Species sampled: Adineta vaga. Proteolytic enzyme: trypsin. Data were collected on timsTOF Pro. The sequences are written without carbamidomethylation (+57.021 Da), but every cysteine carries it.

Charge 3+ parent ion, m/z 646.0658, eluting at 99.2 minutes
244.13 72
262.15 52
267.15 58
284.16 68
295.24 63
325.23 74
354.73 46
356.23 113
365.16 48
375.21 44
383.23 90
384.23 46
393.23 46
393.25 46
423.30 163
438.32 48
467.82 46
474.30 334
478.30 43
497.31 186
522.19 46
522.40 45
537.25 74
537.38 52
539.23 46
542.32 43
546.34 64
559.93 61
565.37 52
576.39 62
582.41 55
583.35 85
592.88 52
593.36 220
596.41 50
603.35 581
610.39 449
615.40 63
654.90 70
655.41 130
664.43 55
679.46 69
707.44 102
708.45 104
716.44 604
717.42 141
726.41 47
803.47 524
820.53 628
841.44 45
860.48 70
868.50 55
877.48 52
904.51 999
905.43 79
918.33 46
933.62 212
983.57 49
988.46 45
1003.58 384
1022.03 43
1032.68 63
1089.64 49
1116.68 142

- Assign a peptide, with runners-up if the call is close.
    LLAAQIPLLVTSLEVLSR - firm, 99%

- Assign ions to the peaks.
  262.15 → y2
474.30 → y4
603.35 → y5
716.44 → y6
803.47 → y7
904.51 → y8
1003.58 → y9
497.31 → b5
610.39 → b6
707.44 → b7
820.53 → b8
933.62 → b9
1032.68 → b10
393.23 → y7-H2O++
654.90 → y12-H2O++
593.36 → b6-NH3

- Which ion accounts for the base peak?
  m/z 904.51: y8, the last 8 residues (TSLEVLSR), charge 1+.